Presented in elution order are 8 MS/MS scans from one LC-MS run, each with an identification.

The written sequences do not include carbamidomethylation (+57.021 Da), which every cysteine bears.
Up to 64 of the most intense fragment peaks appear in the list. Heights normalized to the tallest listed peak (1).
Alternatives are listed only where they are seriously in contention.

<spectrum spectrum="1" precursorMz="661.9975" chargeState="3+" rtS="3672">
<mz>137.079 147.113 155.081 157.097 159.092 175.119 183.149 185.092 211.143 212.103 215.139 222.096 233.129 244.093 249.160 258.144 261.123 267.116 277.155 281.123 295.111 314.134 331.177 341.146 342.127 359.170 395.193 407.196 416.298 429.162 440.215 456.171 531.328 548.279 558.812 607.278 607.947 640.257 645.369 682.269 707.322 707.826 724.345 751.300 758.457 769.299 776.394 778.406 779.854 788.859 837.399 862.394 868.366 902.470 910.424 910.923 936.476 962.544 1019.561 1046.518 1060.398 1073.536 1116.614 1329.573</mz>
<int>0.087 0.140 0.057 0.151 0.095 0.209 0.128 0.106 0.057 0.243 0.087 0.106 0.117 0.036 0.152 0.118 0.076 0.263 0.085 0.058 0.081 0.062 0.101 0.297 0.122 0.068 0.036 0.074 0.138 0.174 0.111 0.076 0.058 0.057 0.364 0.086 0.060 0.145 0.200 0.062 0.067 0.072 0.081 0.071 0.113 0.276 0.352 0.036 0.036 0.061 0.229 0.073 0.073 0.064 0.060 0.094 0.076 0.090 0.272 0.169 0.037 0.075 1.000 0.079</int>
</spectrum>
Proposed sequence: SPEDPNEVPGGFLNDIKR - very strong, 99%
Calculated mass: 1982.9698 Da; Order not fixed by the main ion series: S1-P2, P5-N6, G11-F12, I16-K17
Identified fragments: 175.12 y1, 416.30 y3, 531.33 y4, 645.37 y5, 758.46 y6, 962.54 y8, 1019.56 y9, 1116.61 y10, 558.81 y10++, 778.41 y14++, 185.09 b2, 314.13 b3, 429.16 b4, 640.26 b6, 769.30 b7, 868.37 b8, 157.10 a2, 155.08 int(PG), 212.10 int(PN), 244.09 int(NE), 341.15 int(PNE), 342.13 int(PED), 359.17 int(PGGF), 440.22 int(PNEV), 456.17 int(EDPN), 682.27 int(PEDPNE)

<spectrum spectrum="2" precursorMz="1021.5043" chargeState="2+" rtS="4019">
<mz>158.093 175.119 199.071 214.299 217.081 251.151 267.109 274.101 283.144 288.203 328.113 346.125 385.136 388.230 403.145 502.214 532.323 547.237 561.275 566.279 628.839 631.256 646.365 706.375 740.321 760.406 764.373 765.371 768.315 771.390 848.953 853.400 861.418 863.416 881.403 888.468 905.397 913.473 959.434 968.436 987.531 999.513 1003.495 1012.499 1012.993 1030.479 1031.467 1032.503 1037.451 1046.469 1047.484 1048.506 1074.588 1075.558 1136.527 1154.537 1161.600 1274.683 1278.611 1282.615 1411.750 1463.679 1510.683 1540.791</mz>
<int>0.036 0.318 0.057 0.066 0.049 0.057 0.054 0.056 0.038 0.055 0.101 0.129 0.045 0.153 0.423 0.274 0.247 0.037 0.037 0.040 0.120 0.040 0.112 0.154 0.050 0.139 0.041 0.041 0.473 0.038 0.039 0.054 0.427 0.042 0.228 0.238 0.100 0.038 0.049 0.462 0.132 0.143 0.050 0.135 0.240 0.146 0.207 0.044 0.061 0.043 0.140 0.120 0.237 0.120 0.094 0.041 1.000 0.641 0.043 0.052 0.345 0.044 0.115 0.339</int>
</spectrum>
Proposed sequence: [Acetyl]-SSEGVEHLSSVQNNPFIR - very strong, 99%
Calculated mass: 2040.9865 Da; Order not fixed by the main ion series: S1-S2, P15-F16
Identified fragments: 175.12 y1, 288.20 y2, 532.32 y4, 646.37 y5, 760.41 y6, 888.47 y7, 987.53 y8, 1074.59 y9, 1161.60 y10, 1274.68 y11, 1411.75 y12, 706.38 y12++, 1540.79 y13, 848.95 y15++, 913.47 y16++, 217.08 b2, 346.13 b3, 403.15 b4, 502.21 b5, 631.26 b6, 768.32 b7, 881.40 b8, 968.44 b9, 1154.54 b11, 1282.62 b12, 1510.68 b14, 158.09 y1-NH3, 628.84 y11-H2O++, 199.07 b2-H2O, 328.11 b3-H2O, 385.14 b4-H2O, 1037.45 b10-H2O, 1136.53 b11-H2O, 740.32 a7, 853.40 a8, 1012.50 p-H2O++, 1012.99 p-NH3++, 251.15 int(HL), 267.11 int(EH), 274.10 int(SEG)

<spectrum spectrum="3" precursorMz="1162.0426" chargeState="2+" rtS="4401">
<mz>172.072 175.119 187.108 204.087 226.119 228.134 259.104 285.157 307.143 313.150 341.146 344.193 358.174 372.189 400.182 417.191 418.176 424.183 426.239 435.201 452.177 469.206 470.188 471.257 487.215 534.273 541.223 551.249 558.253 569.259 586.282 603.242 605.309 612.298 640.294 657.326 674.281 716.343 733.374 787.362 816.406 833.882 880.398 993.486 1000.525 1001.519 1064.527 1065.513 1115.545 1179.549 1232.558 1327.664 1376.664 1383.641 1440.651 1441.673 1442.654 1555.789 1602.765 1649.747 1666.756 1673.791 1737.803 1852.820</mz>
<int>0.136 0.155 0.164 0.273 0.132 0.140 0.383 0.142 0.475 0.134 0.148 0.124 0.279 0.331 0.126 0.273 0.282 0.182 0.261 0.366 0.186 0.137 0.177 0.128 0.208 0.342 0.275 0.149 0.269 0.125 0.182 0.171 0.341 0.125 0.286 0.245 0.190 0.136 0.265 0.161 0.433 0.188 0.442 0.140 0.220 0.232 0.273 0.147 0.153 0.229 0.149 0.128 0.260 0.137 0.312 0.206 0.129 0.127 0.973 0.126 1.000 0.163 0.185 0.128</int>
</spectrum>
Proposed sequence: VSGNLDAPEGGFDAIM[Oxidation]QAVQCK - very strong, 99%
Calculated mass: 2322.0620 Da; Order not fixed by the main ion series: V1-S2, G3-N4, P8-E9, G11-F12, C21-K22
Identified fragments: 307.14 y2, 435.20 y3, 534.27 y4, 605.31 y5, 733.37 y6, 880.40 y7, 993.49 y8, 1064.53 y9, 1179.55 y10, 1383.64 y12, 1440.65 y13, 1666.76 y15, 833.88 y15++, 1737.80 y16, 1852.82 y17, 187.11 b2, 358.17 b4, 471.26 b5, 586.28 b6, 657.33 b7, 417.19 y3-H2O, 418.18 y3-NH3, 716.34 y6-NH3, 816.41 y7-CH4SO, 1000.53 y9-CH4SO, 1115.55 y10-CH4SO, 1376.66 y13-CH4SO, 1602.77 y15-CH4SO, 1649.75 y15-NH3, 1673.79 y16-CH4SO, 226.12 b3-H2O, 341.15 b4-NH3, 569.26 b6-NH3, 640.29 b7-NH3, 172.07 int(GN), 228.13 int(NL), 259.10 int(SGN), 285.16 int(GNL), 372.19 int(SGNL), 400.18 int(GNLD), 603.24 int(PEGGFD)

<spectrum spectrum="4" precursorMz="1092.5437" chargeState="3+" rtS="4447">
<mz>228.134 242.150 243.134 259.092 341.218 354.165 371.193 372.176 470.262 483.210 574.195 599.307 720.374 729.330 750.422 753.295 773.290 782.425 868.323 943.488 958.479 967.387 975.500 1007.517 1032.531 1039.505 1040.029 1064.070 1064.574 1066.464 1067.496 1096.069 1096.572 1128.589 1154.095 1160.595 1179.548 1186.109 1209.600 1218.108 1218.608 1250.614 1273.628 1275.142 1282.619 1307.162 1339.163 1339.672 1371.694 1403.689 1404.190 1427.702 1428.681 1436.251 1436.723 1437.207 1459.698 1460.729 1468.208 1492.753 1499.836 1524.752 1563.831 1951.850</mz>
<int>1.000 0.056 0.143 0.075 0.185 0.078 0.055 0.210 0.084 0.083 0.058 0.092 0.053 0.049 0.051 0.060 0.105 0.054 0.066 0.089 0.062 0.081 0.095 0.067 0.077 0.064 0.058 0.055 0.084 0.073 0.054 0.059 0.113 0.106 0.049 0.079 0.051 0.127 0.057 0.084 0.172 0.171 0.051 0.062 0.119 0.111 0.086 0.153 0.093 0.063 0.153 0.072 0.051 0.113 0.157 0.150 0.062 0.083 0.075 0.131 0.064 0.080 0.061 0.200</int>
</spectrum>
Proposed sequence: VQIEELEDELQAAEDAKLRM[Oxidation]EVNM[Oxidation]QALK - strong, 90%
Calculated mass: 3274.6061 Da; Order not fixed by the main ion series: V1-Q2, L10-Q11, A12-D15, A16-V22, N23-K28
Identified fragments: 720.37 y6, 1563.83 y13, 782.43 y13++, 975.50 y17++, 1096.07 y19++, 1160.60 y20++, 1218.11 y21++, 1282.62 y22++, 1339.16 y23++, 1403.69 y24++, 1468.21 y25++, 1524.75 y26++, 228.13 b2, 341.22 b3, 470.26 b4, 599.31 b5, 1499.84 y13-CH4SO, 750.42 y13-CH4SO++, 1064.07 y19-CH4SO++, 1128.59 y20-CH4SO++, 1186.11 y21-CH4SO++, 1209.60 y21-NH3++, 1273.63 y22-H2O++, 1307.16 y23-CH4SO++, 1371.69 y24-CH4SO++, 1459.70 y25-NH3++, 1492.75 y26-CH4SO++, 1067.50 b9-H2O, 354.17 int(IEE-H2O), 371.19 int(QIE), 372.18 int(IEE), 1064.57 y19-CH4SO++ M+1, 1096.57 y19++ M+1, 1218.61 y21++ M+1, 1339.67 y23++ M+1, 1404.19 y24++ M+1

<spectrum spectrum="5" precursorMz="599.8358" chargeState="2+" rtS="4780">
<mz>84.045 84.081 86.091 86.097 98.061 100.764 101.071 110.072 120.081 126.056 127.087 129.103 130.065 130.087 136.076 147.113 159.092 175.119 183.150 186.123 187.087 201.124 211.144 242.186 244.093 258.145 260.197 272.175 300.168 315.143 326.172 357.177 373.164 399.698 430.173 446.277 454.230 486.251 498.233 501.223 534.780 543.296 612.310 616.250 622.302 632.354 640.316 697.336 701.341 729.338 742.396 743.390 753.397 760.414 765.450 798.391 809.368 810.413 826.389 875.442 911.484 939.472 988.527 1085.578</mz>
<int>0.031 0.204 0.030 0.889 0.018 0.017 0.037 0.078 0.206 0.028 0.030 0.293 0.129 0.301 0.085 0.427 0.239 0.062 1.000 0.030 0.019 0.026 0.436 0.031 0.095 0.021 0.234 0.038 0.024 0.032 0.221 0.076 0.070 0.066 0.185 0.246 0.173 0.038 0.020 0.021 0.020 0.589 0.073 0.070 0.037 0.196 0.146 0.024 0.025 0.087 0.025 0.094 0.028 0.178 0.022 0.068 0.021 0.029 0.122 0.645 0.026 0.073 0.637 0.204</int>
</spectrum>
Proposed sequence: LPLDQWWLK - very strong, 99%
Calculated mass: 1197.6546 Da; Order not fixed by the main ion series: none
Identified fragments: 147.11 y1, 260.20 y2, 446.28 y3, 632.35 y4, 760.41 y5, 875.44 y6, 988.53 y7, 1085.58 y8, 543.30 y8++, 211.14 b2, 753.40 b6, 939.47 b7, 129.10 y1-H2O, 130.09 y1-NH3, 242.19 y2-H2O, 743.39 y5-NH3, 486.25 y7-NH3++, 534.78 y8-NH3++, 183.15 a2, 911.48 a7, 244.09 int(DQ), 315.14 int(QW), 326.17 int(PLD), 357.18 int(LDQ), 373.16 int(WW), 430.17 int(DQW), 454.23 int(PLDQ), 501.22 int(QWW), 616.25 int(DQWW), 826.39 int(PLDQWW), 84.05 Q-NH3 immonium, 84.08 K-NH3 immonium, 86.10 L/I immonium, 101.07 Q immonium, 159.09 W immonium

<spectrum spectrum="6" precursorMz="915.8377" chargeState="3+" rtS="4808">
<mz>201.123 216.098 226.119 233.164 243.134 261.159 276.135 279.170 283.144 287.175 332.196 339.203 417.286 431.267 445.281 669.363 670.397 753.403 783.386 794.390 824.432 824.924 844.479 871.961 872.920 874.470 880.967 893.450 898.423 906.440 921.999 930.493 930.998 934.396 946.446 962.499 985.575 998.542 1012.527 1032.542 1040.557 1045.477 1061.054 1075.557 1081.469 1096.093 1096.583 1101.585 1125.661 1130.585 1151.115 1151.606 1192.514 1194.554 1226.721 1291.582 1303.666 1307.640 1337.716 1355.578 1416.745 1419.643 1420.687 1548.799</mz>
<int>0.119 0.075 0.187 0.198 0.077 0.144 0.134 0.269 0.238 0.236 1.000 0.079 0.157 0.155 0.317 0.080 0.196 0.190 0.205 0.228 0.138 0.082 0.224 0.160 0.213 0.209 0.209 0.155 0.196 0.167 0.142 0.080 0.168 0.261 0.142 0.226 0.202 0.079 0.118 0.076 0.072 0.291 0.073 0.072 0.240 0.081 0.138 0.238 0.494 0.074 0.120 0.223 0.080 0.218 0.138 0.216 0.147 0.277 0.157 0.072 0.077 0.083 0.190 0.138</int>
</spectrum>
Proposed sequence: LAFLVGQSIHRDPAIELSDKLYFL - strong, 90%
Calculated mass: 2744.4901 Da; Order not fixed by the main ion series: L1-F3, G6-D12, P13-A14, I15-E16, L17-K20, L21-Y22, F23-L24
Identified fragments: 279.17 y2, 998.54 y8, 1101.59 y19++, 1151.12 y20++, 332.20 b3, 445.28 b4, 1337.72 b12, 669.36 b12++, 753.40 b14++, 874.47 b16++, 1096.09 b20++, 261.16 y2-H2O, 922.00 b17-H2O++, 417.29 a4, 431.27 int(AFLV)

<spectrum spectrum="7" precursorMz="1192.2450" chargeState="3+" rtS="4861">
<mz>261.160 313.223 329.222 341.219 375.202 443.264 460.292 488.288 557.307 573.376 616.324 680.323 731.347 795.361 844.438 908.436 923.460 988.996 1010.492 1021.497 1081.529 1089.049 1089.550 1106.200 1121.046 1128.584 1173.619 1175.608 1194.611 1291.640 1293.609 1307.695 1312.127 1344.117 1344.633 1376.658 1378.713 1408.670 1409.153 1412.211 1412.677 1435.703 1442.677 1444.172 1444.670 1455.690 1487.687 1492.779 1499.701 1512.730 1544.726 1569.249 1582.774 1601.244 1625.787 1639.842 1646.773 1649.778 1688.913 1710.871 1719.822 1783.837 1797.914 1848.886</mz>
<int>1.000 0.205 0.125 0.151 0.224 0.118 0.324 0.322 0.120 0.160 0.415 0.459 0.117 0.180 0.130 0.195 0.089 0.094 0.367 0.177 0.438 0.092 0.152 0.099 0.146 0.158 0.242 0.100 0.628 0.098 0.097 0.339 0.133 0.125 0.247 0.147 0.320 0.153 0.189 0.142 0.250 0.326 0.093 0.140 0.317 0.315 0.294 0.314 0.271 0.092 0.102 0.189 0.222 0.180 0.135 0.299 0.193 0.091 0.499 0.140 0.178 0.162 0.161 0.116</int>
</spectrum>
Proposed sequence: IFLGGLSAETTEDSIKEHFGSYGNIIDCVVM[Oxidation]R - very strong, 99%
Calculated mass: 3573.7120 Da; Order not fixed by the main ion series: I1-F2, T11-D13, S14-E17, S21-I25, C28-R32
Identified fragments: 680.32 y5, 795.36 y6, 908.44 y7, 1442.68 y12, 1499.70 y13, 1646.77 y14, 1783.84 y15, 1121.05 y19++, 1293.61 y22++, 1344.12 y23++, 1408.67 y24++, 1444.17 y25++, 1487.69 y26++, 1601.24 y29++, 261.16 b2, 488.29 b5, 616.32 y5-CH4SO, 844.44 y7-CH4SO, 1128.58 y10-CH4SO, 1435.70 y13-CH4SO, 1582.77 y14-CH4SO, 1719.82 y15-CH4SO, 1848.89 y16-CH4SO, 1089.05 y19-CH4SO++, 1312.13 y23-CH4SO++, 1376.66 y24-CH4SO++, 1455.69 y26-CH4SO++, 1569.25 b29-NH3++, 460.29 a5, 341.22 int(NII), 375.20 int(FLGG), 1089.55 y19-CH4SO++ M+1, 1444.67 y25++ M+1

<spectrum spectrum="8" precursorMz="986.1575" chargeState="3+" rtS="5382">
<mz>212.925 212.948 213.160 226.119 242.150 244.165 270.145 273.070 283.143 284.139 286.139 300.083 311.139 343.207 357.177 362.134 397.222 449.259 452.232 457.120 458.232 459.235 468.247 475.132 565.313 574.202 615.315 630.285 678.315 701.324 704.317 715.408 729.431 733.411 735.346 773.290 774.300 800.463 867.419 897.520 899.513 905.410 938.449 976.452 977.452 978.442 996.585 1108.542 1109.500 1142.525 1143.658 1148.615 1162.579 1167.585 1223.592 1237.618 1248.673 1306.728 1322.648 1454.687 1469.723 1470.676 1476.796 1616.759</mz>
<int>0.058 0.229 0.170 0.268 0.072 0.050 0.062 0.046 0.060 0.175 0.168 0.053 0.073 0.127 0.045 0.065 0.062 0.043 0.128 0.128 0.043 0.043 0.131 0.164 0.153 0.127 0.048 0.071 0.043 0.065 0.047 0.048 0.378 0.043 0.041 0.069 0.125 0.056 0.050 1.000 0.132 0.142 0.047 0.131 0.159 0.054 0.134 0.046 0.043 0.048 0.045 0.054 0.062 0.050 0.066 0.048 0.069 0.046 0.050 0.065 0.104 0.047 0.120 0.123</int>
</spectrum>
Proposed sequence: IVTSSYTDLQDYTYYFVPAPWLSVK - strong, 90%
Calculated mass: 2955.4582 Da; Order not fixed by the main ion series: I1-V2, T3-D8, L9-Q10, Y12-Y14, P20-K25
Identified fragments: 729.43 y6, 800.46 y7, 897.52 y8, 449.26 y8++, 996.59 y9, 1143.66 y10, 1306.73 y11, 213.16 b2, 867.42 b8, 1108.54 b10, 1223.59 b11, 1470.68 b13-NH3, 357.18 int(DLQ), 397.22 int(PWL), 452.23 int(PAPW), 565.31 int(PAPWL)

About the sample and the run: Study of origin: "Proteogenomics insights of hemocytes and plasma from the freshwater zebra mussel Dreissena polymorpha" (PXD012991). The sample was prepared from Dreissena polymorpha. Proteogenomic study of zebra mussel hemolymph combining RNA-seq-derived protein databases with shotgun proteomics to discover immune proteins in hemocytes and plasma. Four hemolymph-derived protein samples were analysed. Proteins were cut into peptides with trypsin. The spectra were recorded on Q Exactive.